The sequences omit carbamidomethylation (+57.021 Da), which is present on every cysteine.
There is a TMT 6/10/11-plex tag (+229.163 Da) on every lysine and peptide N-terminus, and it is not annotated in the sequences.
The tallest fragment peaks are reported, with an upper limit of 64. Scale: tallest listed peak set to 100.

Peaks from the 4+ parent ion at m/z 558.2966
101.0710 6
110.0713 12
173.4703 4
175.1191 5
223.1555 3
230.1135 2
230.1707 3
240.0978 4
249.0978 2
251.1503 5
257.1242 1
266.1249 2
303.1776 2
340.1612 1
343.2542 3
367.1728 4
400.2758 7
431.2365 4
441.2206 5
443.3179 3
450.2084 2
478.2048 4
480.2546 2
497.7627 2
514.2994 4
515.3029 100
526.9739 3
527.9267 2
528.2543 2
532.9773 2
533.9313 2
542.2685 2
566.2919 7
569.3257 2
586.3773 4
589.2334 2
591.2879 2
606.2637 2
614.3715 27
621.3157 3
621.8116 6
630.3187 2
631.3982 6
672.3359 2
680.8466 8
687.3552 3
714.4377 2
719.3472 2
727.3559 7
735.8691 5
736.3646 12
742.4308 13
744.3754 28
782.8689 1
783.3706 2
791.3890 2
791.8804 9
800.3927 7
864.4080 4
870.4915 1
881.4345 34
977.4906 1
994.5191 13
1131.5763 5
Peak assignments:
imm. Q: 101.0710
imm. H: 110.0713
y1: 175.1191
internal HL-CO: 223.1555
internal QT: 230.1135
intact tag: 230.1707
internal HL: 251.1503
internal QQ: 257.1242
internal QH: 266.1249
y2: 303.1776
b1: 343.2542
internal TQH: 367.1728
b2: 400.2758
y3: 431.2365
y7 2+: 441.2206
internal TQHL: 480.2546
y8 2+: 497.7627
b3: 515.3029
y4-NH3: 542.2685
y9 2+: 566.2919
a4: 586.3773
b4: 614.3715
y10-NH3 2+: 621.8116
y10 2+: 630.3187
y11-NH3 2+: 672.3359
y11 2+: 680.8466
y5: 687.3552
a5: 714.4377
y6-NH3: 727.3559
y12-H2O 2+: 735.8691
y12-NH3 2+: 736.3646
b5: 742.4308
y6: 744.3754
y13-NH3 2+: 800.3927
y7-NH3: 864.4080
b6: 870.4915
y7: 881.4345
y8-NH3: 977.4906
y8: 994.5191
y9: 1131.5763
Match: LGDVQQTQHLHGQQQQR
Certainty: 99%
Mods: only the fixed ones; Share of listed intensity explained: 84%; Bonds covered: 15 of 16; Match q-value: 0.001; From protein: Putative phosphatidylinositol 4,5-bisphosphate protein (CTHT_0048290, G0SAZ0); Location: 755-771; Taxon: Chaetomium thermophilum; Precursor neutral mass: 2229.157 Da; Residues whose order the peaks leave open: none

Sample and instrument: Sample source (organism): Thermochaetoides thermophila. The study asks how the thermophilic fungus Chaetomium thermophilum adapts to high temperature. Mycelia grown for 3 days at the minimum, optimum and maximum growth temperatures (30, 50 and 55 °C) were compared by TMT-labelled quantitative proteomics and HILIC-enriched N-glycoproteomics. Sample conditions: strain: CGMCC 3.17990; material: mycelium; medium: CCM medium; time: 3 days growth; temperature: 30, 50 and 55 °C mixed in one TMT set; fraction: 4. Digestion was done with trypsin. Instrument: Q Exactive Plus; fragmentation: HCD.